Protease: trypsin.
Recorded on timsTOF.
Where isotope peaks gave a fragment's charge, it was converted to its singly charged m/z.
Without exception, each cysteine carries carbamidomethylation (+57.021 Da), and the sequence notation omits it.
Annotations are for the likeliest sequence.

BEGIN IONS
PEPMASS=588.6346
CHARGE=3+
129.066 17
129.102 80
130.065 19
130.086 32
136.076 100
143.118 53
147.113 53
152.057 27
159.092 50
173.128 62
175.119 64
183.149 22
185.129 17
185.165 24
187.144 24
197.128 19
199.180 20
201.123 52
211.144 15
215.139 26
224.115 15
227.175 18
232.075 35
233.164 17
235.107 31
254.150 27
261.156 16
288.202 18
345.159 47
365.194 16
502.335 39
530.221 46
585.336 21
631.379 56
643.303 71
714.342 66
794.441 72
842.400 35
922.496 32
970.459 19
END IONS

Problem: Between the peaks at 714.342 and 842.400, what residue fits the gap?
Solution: Subtraction gives 128.058, which matches the residue mass of glutamine (Q) (128.059).

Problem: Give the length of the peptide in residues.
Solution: 14 residues in total.

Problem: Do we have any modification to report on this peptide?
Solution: No.

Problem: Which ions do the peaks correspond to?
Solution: 136.076 is immonium Y, 794.441 is y6, 643.303 is b5, 714.342 is b6, 175.119 is y1, 631.379 is y5, 530.221 is b4, 502.335 is y4, 842.400 is b7, 922.496 is y7, 215.139 is internal TI, 187.144 is internal TI-CO, 199.180 is internal IL-CO, 197.128 is internal TI-H2O, 970.459 is b8, 288.202 is y2, 227.175 is internal IL, 185.129 is internal LA

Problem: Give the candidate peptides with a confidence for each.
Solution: DREELAQQYETILR
Assignment confidence: 99%
Also possible: -

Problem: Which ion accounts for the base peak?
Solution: The ion observed at m/z 136.076 is immonium Y. It represents the immonium ion of tyrosine.

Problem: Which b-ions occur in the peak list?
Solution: b4, b5, b6, b7 and b8.

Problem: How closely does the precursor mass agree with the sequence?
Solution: theoretical_mz=588.6356; error=-1.7 ppm.